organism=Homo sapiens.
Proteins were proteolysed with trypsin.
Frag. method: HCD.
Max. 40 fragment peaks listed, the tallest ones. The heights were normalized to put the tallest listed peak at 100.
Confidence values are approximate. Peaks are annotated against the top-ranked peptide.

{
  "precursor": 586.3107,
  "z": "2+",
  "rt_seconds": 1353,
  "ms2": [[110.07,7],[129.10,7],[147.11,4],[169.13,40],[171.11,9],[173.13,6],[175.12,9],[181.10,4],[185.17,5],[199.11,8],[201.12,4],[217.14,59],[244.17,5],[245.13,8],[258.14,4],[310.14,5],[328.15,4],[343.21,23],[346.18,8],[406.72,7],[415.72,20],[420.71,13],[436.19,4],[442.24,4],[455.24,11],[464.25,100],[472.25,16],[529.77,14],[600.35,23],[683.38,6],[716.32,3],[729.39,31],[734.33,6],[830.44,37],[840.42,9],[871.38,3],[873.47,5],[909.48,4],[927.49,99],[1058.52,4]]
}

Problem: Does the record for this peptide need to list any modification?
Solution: Negative.

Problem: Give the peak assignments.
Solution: [(175.12, "y1"), (343.21, "y3"), (472.25, "y4"), (600.35, "y5"), (729.39, "y6"), (830.44, "y7"), (415.72, "y7²⁺"), (927.49, "y8"), (464.25, "y8²⁺"), (1058.52, "y9"), (529.77, "y9²⁺"), (245.13, "b2"), (406.72, "y7-H2O²⁺"), (909.48, "y8-H2O"), (455.24, "y8-H2O²⁺"), (217.14, "a2"), (171.11, "internal PT-CO"), (181.10, "internal PT-H2O"), (199.11, "internal PT"), (258.14, "internal EK"), (310.14, "internal PTE-H2O"), (328.15, "internal PTE")]

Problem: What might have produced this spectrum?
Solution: IMPTEKEPAR 99%

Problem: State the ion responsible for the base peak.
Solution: m/z 464.25 is labelled y8²⁺, which refers to the last 8 residues (PTEKEPAR), charge 2+.